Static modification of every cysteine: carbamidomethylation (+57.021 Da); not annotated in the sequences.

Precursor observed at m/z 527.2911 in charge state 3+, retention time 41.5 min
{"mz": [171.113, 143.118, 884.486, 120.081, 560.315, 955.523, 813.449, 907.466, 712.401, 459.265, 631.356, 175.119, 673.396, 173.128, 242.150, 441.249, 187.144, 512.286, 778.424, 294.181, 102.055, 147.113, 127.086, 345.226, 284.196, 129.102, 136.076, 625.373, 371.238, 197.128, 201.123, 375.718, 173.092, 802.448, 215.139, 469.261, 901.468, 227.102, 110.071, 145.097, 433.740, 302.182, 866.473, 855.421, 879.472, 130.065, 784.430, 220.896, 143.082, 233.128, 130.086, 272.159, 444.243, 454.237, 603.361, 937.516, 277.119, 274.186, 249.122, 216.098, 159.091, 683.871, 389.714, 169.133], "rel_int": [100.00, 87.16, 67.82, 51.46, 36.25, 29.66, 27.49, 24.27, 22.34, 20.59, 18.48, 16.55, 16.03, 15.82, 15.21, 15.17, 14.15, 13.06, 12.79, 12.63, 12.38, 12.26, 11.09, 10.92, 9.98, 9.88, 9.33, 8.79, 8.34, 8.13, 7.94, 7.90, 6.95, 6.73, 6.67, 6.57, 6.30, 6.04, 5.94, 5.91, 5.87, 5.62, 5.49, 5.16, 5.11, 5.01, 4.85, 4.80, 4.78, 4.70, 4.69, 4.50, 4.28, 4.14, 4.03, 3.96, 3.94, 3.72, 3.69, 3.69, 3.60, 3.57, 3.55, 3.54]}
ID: TLRPYFELTNAVR [0.99]
Chemical formula: C72H114N20O20; Calculated mass: 1578.8518 Da; Mass error: -0.2 ppm; Bonds covered: 10 of 12; Precursor neutral mass: 1578.851 Da
Peak assignments: 102.055 -> immonium E, 120.081 -> immonium F, 136.076 -> immonium Y, 175.119 -> y1, 187.144 -> a2, 197.128 -> b2-H2O, 215.139 -> b2, 274.186 -> y2, 345.226 -> y3, 371.238 -> b3, 389.714 -> b6^2+, 454.237 -> b7^2+, 459.265 -> y4, 560.315 -> y5, 603.361 -> a5, 631.356 -> b5, 673.396 -> y6, 778.424 -> b6, 784.430 -> y7-H2O, 802.448 -> y7, 879.472 -> a7, 907.466 -> b7
Another precursor seems to contribute: VAATSLAFFK/2 at m/z 527.80, with 147.113 -> y1, 171.113 -> b2, 242.150 -> b3, 294.181 -> y2, 441.249 -> y3, 512.286 -> y4, 625.373 -> y5, 712.401 -> y6, 813.449 -> y7, 884.486 -> y8, 955.523 -> y9

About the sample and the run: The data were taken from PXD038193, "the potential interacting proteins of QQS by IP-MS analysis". Organism: Arabidopsis thaliana. Sample details: material: anthers; time: flower stage 12-15; genotype: wild type; extract: anti-FLAG immunoprecipitation. Cleavage enzyme: trypsin. Spectra were acquired by HCD fragmentation; the instrument was LTQ.